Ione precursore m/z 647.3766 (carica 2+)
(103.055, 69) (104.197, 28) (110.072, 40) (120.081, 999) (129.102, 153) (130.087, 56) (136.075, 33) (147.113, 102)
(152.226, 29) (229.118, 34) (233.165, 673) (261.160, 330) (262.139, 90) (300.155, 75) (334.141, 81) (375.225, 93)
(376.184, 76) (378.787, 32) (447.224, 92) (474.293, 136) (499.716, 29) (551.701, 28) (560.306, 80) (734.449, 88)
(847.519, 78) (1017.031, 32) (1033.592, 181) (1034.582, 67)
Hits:
1. LFADLFIVLDK [99%]
Modifications: none | Chemical formula: C64H100N12O16 | Matched intensity: 88% | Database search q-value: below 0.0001 | Neutral mass: 1292.739 Da
Ions assigned: {"120.081": "imm(F)", "129.102": "y1-H2O", "130.087": "y1-NH3", "147.113": "y1", "229.118": "internal DL", "233.165": "a2", "261.160": "b2", "262.139": "y2", "300.155": "internal ADL", "334.141": "internal FAD", "375.225": "y3", "447.224": "b4", "474.293": "y4", "560.306": "b5", "734.449": "y6", "847.519": "y7", "1033.592": "y9"}

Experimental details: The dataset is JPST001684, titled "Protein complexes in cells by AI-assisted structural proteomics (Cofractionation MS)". Source organism: Bacillus subtilis subsp. subtilis str. 168. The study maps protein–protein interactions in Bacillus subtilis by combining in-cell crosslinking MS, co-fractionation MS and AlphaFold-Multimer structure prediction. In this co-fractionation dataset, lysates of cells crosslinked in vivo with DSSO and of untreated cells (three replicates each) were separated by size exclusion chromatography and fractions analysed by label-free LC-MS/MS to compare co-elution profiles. Sample conditions: strain: 168. The digestion used trypsin. Run on Q Exactive.